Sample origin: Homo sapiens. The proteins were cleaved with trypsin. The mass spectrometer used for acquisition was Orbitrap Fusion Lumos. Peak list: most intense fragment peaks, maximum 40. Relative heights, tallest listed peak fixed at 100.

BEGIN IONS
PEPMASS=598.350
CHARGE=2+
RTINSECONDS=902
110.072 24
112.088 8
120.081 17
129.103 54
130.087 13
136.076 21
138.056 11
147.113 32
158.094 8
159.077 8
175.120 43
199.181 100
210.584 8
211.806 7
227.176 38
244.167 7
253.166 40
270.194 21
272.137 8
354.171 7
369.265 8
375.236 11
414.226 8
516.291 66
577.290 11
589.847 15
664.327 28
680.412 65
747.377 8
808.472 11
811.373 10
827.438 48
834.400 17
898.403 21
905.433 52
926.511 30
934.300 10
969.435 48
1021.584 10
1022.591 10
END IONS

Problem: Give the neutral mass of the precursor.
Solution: Computed: 1194.685 Da. Method: (m/z − 1.00728) × 2.

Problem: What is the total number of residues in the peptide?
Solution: 10 residues long.

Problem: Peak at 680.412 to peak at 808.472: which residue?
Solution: The difference is 128.060, which corresponds to glutamine (Q), residue mass 128.059.

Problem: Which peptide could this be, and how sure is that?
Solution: LRVPVDQVNR (99%)

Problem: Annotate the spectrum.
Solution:
| m/z | ion |
|---|---|
| 175.120 | y1 +R |
| 516.291 | y4 +QVN |
| 827.438 | y7 +PVD |
| 414.226 | y7²⁺ |
| 926.511 | y8 +V |
| 270.194 | b2 +LR |
| 369.265 | b3 +V |
| 680.412 | b6 +PVD |
| 808.472 | b7 +Q |
| 1021.584 | b9 +VN |
| 158.094 | y1-NH3 |
| 272.137 | y2-NH3 |
| 253.166 | b2-NH3 |
| 112.088 | imm. R-NH3 |
| 1022.591 | b9 M+1 |
Probable second peptide in the scan: LIASM(+15.99)SSDSLR, charge 2, m/z 598.31; its peaks: b2 227.176, y3 375.236, y6 664.327, y8 898.403, y9 969.435